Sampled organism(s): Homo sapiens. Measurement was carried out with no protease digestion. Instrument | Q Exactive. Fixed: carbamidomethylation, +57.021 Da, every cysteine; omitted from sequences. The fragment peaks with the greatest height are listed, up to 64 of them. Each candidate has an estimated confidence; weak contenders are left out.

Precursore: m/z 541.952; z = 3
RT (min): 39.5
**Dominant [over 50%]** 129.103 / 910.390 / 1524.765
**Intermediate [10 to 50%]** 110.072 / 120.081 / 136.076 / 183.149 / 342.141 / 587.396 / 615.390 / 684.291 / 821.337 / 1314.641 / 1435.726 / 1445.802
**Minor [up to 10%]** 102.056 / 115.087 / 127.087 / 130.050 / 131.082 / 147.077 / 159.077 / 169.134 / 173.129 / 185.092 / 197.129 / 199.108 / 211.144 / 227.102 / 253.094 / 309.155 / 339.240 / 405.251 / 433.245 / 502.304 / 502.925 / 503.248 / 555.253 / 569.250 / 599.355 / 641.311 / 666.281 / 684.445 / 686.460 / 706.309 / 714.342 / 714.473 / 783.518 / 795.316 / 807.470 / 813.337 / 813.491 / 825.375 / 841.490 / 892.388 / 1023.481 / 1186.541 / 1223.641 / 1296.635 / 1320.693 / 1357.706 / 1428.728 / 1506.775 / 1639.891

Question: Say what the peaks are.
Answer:
m/z 342.141: y3
m/z 555.253: y5
m/z 684.291: y6
m/z 813.337: y7
m/z 910.390: y8
m/z 1023.481: y9
m/z 1186.541: y10
m/z 1314.641: y11
m/z 1524.765: y13
m/z 197.129: b2
m/z 666.281: y6-H2O
m/z 892.388: y8-H2O
m/z 1296.635: y11-H2O
m/z 1506.775: y13-H2O
m/z 211.144: b4-NH3²⁺
m/z 169.134: a2
m/z 199.108: int PE-CO
m/z 227.102: int PE
m/z 253.094: int HD
m/z 339.240: int PIK
m/z 405.251: int IKY
m/z 502.304: int PIKY
m/z 503.248: int YLPE
m/z 615.390: int PIKYL
m/z 102.056: imm E
m/z 110.072: imm H
m/z 136.076: imm Y

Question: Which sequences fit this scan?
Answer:
  VPIKYLPEENVHDA (confident, 99%)

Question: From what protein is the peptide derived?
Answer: Meprin A subunit alpha (MEP1A, Q16819), residues 22 to 35.